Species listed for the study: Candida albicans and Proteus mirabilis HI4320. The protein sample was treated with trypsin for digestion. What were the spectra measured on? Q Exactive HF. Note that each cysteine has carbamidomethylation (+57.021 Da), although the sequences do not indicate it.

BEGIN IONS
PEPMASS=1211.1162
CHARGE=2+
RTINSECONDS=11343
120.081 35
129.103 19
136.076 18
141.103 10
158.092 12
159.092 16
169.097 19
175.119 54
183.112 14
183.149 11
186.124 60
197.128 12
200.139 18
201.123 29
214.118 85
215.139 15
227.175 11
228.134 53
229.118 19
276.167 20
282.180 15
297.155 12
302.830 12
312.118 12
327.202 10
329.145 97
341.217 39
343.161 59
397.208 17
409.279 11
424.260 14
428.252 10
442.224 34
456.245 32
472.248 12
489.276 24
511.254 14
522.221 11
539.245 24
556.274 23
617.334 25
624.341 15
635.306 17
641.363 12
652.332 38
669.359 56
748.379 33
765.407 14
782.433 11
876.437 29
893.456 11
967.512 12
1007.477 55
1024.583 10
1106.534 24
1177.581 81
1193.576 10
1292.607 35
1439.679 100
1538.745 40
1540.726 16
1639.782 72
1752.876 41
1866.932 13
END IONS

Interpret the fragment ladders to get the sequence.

The precursor appears at m/z 1211.1162 with charge 2+; its neutral mass is 2420.218 Da.

y ladder, read from the C-terminal end, beginning with water plus a proton (19.018):
y1 175.119: +156.101 = R
y2 276.167: +101.048 = T
y4 489.276: +213.109 = a gap, perhaps G + R, or N + V
y5 617.334: +128.058 = Q
y6 748.379: +131.045 = M
y7 876.437: +128.058 = Q
y8 1007.477: +131.040 = M
y9 1106.534: +99.057 = V
y10 1177.581: +71.047 = A
y11 1292.607: +115.026 = D
y12 1439.679: +147.072 = F
y13 1538.745: +99.066 = V
y14 1639.782: +101.037 = T
y15 1752.876: +113.094 = L/I
How far from the last y ion to MH+? 668.35 = unidentified residues

b ladder from the N-terminus, baseline proton = 1.007:
b2 214.118: +213.111 = a gap, perhaps G + R, or N + V
b3 329.145: +115.027 = D
b4 442.224: +113.079 = L/I
b5 556.274: +114.050 = N
b6 669.359: +113.085 = L/I
b7 782.433: +113.074 = L/I

The steps fix [213.111 Da]DLNLLTVFDAVMQMQ[213.109 Da]TR, where a mass stands for residues that they leave open. I and L are not distinguished.

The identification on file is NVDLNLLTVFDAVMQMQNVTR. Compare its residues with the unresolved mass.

Gap 213.111 -> NV (213.111)
Gap 213.109 -> NV (213.111)
The peptide's calculated mass is 2420.219 Da.

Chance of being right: 0.99
Annotated peaks: {"120.08": "immonium F", "158.09": "y_1-NH3", "175.12": "y_1", "183.11": "TV-H2O internal", "186.12": "a_2", "197.13": "LT-H2O internal", "200.14": "LN-CO internal", "201.12": "TV internal", "214.12": "b_2", "215.14": "LT internal", "227.18": "LL internal", "228.13": "LN internal", "229.12": "DL internal", "276.17": "y_2", "312.12": "b_3-NH3", "329.15": "b_3", "341.22": "LNL internal", "343.16": "DLN internal", "442.22": "b_4", "456.25": "DLNL internal", "472.25": "y_4-NH3", "489.28": "y_4", "539.25": "b_5-NH3", "556.27": "b_5", "617.33": "y_5", "641.36": "a_6", "652.33": "b_6-NH3", "669.36": "b_6", "748.38": "y_6", "765.41": "b_7-NH3", "782.43": "b_7", "876.44": "y_7", "1007.48": "y_8", "1106.53": "y_9", "1177.58": "y_10", "1292.61": "y_11", "1439.68": "y_12", "1538.75": "y_13", "1639.78": "y_14", "1752.88": "y_15"}